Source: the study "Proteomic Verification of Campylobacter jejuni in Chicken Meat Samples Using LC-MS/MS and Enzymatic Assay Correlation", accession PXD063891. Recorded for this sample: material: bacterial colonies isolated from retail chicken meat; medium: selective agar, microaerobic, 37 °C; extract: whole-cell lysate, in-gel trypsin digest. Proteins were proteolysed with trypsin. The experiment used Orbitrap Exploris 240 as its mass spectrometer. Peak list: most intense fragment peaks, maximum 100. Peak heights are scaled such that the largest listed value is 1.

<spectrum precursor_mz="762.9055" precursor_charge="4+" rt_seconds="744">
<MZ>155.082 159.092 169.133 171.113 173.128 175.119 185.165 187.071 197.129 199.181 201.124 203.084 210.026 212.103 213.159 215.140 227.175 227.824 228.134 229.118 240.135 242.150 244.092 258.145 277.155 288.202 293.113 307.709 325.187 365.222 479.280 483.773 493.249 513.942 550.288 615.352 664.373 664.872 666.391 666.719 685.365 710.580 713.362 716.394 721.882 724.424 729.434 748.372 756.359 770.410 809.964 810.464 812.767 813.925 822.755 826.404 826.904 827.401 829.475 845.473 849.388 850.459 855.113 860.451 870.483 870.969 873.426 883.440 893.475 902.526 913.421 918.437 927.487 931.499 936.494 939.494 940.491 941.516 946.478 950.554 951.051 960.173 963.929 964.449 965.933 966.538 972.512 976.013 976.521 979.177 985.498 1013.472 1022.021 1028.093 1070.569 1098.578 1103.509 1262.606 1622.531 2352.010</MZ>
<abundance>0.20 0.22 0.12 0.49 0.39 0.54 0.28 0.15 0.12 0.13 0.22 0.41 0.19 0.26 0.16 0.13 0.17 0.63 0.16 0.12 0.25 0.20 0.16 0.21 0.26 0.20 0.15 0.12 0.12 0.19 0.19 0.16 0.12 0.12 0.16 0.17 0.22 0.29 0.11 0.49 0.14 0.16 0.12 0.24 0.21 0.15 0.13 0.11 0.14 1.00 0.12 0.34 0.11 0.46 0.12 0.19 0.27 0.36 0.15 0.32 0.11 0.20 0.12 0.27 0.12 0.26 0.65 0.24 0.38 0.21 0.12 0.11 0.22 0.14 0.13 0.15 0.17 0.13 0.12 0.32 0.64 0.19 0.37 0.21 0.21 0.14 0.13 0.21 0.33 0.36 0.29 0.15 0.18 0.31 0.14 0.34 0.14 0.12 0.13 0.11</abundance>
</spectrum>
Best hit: LGAEEITRDIPNISPDALADLDDRGIIR [confident]
Chemical formula: C130H218N38O46; Intensity explained: 34%; Observed mass: 3047.593 Da
Ion assignments: y1 +R (175.119), y2 +I (288.202), y5++ +RGI (307.709), y6 +D (729.434), y6++ (365.222), y8++ +LD (479.280), y12++ (664.373), y13++ +D (721.882), y14++ +P (770.410), y14+++ (513.942), y15++ +S (813.925), y17++ +NI (927.487), y18++ +P (976.013), y22+++ (812.767), y23+++ +I (850.459), y24+++ +E (893.475), y25+++ +E (936.494), y26+++ +A (960.173), y27+++ +G (979.177), b2 +LG (171.113), b3 +A (242.150), b9 (985.498), b9++ (493.249), b10 +I (1098.578), b25+++ (883.440), y13-NH3++ (713.362), int IPN (325.187), y12++ isotope (664.872), y18++ isotope (976.521)